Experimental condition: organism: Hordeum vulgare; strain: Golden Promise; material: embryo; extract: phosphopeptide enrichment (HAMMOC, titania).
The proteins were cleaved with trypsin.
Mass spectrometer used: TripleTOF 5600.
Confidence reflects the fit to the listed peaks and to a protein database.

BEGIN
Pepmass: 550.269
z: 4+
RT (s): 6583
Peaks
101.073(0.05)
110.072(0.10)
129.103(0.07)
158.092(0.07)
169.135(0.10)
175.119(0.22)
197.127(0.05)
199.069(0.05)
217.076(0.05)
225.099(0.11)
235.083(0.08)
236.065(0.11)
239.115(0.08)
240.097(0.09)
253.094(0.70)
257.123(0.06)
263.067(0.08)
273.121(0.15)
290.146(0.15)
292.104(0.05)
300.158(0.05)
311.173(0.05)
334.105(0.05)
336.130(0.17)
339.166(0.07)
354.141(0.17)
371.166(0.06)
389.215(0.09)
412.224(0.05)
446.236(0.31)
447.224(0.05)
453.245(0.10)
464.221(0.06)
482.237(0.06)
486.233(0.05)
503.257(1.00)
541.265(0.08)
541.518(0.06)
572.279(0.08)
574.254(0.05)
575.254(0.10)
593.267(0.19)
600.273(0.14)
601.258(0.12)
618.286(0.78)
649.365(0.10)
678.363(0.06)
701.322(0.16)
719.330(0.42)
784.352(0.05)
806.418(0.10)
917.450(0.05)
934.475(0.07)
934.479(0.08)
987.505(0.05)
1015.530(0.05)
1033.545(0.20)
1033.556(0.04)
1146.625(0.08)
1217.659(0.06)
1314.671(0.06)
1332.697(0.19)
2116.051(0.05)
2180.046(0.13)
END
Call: DHTKPVQQVLADM(ox)TN(deam)GGVDR (good)
Bonds covered: 17 of 19 | Residues the ladder does not order: D1-H2, P5-V6
Fragment matches: {"110.072": "immonium H", "158.092": "y1-NH3", "169.135": "int(PV-CO)", "175.119": "y1", "197.127": "int(PV)", "225.099": "a2", "235.083": "b2-H2O", "239.115": "int(HT)", "253.094": "b2", "257.123": "int(QQ)", "273.121": "y2-NH3", "290.146": "y2", "300.158": "int(LAD)", "334.105": "int(ADM(ox))", "336.130": "b3-H2O", "354.141": "b3", "389.215": "y3", "446.236": "y4", "453.245": "int(PVQQ)", "464.221": "b4-H2O", "482.237": "b4", "486.233": "y5-NH3", "503.257": "y5", "574.254": "y11-H2O(2+)", "600.273": "y6-H2O", "601.258": "y6-NH3", "618.286": "y6", "678.363": "b6", "701.322": "y7-H2O", "719.330": "y7", "806.418": "b7", "917.450": "b8-NH3", "934.475": "b8", "1015.530": "b9-H2O", "1033.545": "b9", "1146.625": "b10", "1217.659": "b11", "1314.671": "b12-H2O", "1332.697": "b12"}